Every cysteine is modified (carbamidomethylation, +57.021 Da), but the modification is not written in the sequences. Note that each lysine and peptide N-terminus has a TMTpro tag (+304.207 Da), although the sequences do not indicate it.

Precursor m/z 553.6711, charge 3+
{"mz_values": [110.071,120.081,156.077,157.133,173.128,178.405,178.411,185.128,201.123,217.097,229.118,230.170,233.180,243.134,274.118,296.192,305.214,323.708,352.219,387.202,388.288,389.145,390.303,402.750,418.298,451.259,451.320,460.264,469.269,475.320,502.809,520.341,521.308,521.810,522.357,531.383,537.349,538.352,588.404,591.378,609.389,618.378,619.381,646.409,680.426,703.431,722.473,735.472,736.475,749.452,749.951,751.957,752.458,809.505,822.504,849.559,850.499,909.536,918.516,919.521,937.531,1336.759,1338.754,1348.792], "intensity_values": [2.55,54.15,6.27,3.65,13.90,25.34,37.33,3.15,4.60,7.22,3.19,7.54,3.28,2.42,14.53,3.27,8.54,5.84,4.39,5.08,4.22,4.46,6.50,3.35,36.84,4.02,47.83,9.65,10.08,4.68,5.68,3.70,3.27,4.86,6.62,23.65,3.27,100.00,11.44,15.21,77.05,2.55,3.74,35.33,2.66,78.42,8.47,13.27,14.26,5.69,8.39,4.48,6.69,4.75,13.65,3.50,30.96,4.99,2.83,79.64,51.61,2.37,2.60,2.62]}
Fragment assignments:
120.081,imm F
157.133,int(LA-CO)
173.128,int(SL-CO)
185.128,int(LA)
201.123,int(SL)
229.118,int(LD)
296.192,y3-H2O++
305.214,cleaved tag
390.303,a1
418.298,b1
451.320,y1
520.341,y2-H2O
531.383,b2
538.352,y2
591.378,y3-H2O
609.389,y3
646.409,b3
703.431,b4
722.473,y4
809.505,y5
822.504,a5
850.499,b5
909.536,a6
919.521,b6-H2O
937.531,b6
Rank 1: ILDGFSLASK (very high, 99%)
Mods: only the fixed ones | Molecular formula: C64[13C]14H129N13[15N]4O21 | Error: +0.9 ppm | Share of listed intensity explained: 72% | Backbone bonds with an ion: 9 of 9 | Source protein: G patch domain-containing protein 1 (GPATCH1, Q9BRR8) | Residues whose order the peaks leave open: none

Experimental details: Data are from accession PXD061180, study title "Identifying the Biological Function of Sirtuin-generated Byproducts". The biological source of the sample is Homo sapiens. Sample conditions: strain: HCT116; material: cell lysate; extract: soluble fraction after 48-58 °C heat gradient; multiplexed treatments: water control, O-acetyl-ADP-ribose, ADP-ribose, nicotinamide, NAD, AMP (1 mM each). Proteolysis was carried out with trypsin. Fragment spectra were generated by HCD and measured on Orbitrap Fusion Lumos.